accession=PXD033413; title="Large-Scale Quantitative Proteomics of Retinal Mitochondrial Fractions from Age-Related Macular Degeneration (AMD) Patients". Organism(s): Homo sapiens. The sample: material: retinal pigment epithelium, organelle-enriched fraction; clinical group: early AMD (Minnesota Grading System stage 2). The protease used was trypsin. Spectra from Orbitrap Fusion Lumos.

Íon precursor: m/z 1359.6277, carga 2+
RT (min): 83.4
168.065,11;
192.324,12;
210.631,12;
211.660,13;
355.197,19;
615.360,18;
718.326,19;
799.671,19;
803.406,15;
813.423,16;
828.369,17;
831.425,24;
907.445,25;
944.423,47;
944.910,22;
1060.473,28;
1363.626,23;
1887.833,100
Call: SEFPSGLIPPSNEPATEHPEPQQET
Estimated confidence: about even
Measured neutral mass: 2717.241 Da
Assigned peaks: 355.197 = int(PSGL), 718.326 = b7, 813.423 = b8-H2O, 828.369 = y7, 831.425 = b8, 944.423 = y17++, 1363.626 = y12, 1887.833 = y17